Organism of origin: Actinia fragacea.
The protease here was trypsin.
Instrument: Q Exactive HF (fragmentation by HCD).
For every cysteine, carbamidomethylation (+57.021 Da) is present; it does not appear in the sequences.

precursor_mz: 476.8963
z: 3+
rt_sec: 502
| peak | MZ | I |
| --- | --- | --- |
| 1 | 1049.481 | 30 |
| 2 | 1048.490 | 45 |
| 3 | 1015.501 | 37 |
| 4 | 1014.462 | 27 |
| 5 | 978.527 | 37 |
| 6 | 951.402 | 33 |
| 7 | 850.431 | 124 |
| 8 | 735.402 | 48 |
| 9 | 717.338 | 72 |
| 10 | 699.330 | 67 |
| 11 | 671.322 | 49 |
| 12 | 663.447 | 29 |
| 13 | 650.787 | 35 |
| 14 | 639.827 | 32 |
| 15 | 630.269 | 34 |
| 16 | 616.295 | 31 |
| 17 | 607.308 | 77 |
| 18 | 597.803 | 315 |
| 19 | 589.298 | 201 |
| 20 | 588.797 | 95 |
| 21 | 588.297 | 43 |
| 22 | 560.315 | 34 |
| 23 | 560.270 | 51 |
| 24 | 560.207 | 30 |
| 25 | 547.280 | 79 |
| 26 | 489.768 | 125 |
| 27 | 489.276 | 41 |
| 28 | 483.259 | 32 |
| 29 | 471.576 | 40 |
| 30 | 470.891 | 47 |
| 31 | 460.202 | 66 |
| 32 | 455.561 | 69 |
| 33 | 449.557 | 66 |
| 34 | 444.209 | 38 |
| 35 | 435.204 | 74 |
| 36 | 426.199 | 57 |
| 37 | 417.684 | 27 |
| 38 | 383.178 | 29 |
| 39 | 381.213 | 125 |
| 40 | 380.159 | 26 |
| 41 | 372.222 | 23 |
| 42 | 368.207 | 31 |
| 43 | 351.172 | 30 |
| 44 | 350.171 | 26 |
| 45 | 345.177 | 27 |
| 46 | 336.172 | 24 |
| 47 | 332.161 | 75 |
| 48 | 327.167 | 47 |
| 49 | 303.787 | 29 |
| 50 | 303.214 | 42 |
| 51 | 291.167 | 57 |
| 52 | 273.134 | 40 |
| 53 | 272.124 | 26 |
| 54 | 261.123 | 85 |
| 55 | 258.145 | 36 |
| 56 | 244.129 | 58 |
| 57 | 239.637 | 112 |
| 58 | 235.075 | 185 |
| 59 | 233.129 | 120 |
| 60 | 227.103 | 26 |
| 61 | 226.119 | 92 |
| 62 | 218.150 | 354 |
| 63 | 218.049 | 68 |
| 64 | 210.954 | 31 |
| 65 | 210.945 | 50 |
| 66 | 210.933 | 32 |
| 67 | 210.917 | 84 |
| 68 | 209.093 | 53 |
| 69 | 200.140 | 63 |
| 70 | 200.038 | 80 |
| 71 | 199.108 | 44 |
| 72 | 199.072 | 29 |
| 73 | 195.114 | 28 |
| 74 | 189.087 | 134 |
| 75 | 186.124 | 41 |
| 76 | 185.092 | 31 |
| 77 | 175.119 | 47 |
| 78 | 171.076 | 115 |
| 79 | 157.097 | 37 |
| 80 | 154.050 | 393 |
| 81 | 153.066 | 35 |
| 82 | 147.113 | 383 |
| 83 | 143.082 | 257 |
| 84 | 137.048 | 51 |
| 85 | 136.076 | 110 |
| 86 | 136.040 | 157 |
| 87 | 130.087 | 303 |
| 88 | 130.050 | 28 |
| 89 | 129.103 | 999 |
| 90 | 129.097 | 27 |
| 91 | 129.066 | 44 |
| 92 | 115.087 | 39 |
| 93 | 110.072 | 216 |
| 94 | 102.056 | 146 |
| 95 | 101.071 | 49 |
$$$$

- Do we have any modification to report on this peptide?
  Yes, it bears oxidation on M2.

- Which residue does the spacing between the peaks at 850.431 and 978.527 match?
  The interval measures 128.096 and matches lysine (K), residue mass 128.095.

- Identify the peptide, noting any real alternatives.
  SM[+15.9949]TDKDKEPYAK
Conf.: firm, 99%

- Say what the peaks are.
  102.056  Imm-E
129.103  y1-H2O
130.087  y1-NH3
136.076  Imm-Y
147.113  y1
171.076  b2-CH4SO
200.140  y2-H2O
218.150  y2
235.075  b2
239.637  y4++
272.124  b3-CH4SO
327.167  int. TDK-H2O
332.161  int. PYA
345.177  int. TDK
368.207  y6++
372.222  int. KDK
381.213  y3
455.561  p-CH4SO+++
460.202  int. TDKD
470.891  p-H2O+++
489.768  y8++
547.280  y9++
588.797  y10-H2O++
589.298  y5-H2O
597.803  y10++
607.308  y5
630.269  b6-CH4SO
671.322  y11++
735.402  y6
850.431  y7
951.402  b8
978.527  y8

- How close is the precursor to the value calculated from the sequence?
  Expected m/z 476.8940; deviation +4.8 ppm.

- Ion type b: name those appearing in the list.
  b2 and b8.

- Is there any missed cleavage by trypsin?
  Yes; the enzyme missed 2, after K5 and K7.

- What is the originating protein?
  High mobility group protein B1-like isoform X1 (LOC116287348, A0A6P8HBL0, Actinia tenebrosa), residues 184 to 195.